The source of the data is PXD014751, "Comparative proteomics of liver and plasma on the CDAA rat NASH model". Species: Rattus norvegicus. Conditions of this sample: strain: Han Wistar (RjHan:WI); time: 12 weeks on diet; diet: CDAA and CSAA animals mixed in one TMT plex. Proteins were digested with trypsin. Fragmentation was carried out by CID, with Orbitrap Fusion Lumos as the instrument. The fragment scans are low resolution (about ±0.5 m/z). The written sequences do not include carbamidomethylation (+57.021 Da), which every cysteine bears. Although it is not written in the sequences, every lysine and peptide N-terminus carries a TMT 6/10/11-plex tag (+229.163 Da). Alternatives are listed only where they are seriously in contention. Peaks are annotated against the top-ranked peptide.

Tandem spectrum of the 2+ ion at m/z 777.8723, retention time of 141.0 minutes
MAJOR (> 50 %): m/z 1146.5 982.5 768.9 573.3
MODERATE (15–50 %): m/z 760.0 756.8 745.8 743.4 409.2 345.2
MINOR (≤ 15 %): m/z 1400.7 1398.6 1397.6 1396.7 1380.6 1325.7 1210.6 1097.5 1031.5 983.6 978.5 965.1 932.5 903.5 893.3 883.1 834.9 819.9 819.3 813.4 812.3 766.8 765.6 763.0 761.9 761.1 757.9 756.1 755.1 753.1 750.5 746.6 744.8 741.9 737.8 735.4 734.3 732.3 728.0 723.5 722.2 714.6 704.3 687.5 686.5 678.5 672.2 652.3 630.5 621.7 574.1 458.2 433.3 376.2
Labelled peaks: {"b1": 345.2, "y3": 409.2, "b2": 458.2, "b3": 573.3, "b3 iso1": 574.1, "b4": 630.5, "y5": 652.3, "b5": 743.4, "p-H2O++": 768.9, "y6": 812.3, "b6": 903.5, "y8": 982.5, "y8 iso1": 983.6, "b7": 1031.5, "y9": 1097.5, "b8": 1146.5, "y10": 1210.6, "b10": 1380.6}
Plausible peptides:
1. DIDGLCQDFSR (prob. 99%)
Elemental formula: C62[13C]4H104N17[15N]O23S | Calculated mass: 1553.7347 Da | Error: -3.0 ppm | Matched intensity: 55% | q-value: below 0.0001 | Residues the ladder does not order: F9-S10